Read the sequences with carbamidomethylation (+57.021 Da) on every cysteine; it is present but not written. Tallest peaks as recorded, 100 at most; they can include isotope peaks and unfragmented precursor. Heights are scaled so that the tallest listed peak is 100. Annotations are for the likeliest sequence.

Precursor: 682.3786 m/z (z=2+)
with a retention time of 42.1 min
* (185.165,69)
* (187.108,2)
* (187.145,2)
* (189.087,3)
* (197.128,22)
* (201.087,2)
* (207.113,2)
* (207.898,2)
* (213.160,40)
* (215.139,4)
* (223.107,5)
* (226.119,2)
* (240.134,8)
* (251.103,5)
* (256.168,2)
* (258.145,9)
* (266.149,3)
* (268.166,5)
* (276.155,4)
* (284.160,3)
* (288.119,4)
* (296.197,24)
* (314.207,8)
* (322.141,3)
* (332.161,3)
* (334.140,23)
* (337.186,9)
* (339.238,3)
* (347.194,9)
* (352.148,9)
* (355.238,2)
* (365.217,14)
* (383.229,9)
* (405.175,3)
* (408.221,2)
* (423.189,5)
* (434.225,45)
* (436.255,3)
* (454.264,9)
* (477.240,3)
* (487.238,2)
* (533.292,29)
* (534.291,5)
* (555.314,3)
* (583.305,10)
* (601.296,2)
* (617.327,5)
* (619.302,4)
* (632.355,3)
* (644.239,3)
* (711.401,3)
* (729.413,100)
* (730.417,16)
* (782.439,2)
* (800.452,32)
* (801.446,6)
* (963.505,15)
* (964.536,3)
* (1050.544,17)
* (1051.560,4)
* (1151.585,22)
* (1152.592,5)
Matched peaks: y2 +EK 276.155, y3 +A 347.194, y4 +S 434.225, y5 +V 533.292, y6 +V 632.355, y7 +P 729.413, y8 +A 800.452, y9 +Y 963.505, y10 +S 1050.544, y11 +T 1151.585, b2 +VL 213.160, b3 +T 314.207, y2-H2O 258.145, y7-H2O 711.401, y8-H2O 782.439, b3-H2O 296.197, b4-H2O 383.229, b6-H2O 617.327, a2 185.165, VS internal 187.108, LT-CO internal 187.145, TS internal 189.087, PV internal 197.128, AE internal 201.087, LT internal 215.139, SY-CO internal 223.107, SY internal 251.103, APV internal 268.166, SAE internal 288.119, SYA internal 322.141, YAP internal 332.161, TSY-H2O internal 334.140, TSY internal 352.148, TSYA internal 423.189, PVVSA internal 454.264, PVVSAE internal 583.305, y5 isotope 534.291, y7 isotope 730.417, y11 isotope 1152.592
Shortlist: {"VLTSYAPVVSAEK": 0.99}
Chemical formula: C62H102N14O20
Theoretical neutral mass: 1362.7395 Da
Precursor error: +2.3 ppm
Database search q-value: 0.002
Cleavage: one end was not made by the enzyme
Order not fixed by the main ion series: V1-L2, E12-K13

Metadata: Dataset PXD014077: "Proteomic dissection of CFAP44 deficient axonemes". The sample was obtained from Leishmania mexicana MHOM/GT/2001/U1103. Sample conditions: strain: MHOM/GT/2001/U1103 Cas9 T7; material: flagellar skeletons (axonemes) of promastigotes; genotype: parental (Cas9 T7); extract: detergent- and salt-insoluble flagellar skeleton fraction. The protease used was trypsin. Recorded with HCD fragmentation (instrument: Q Exactive).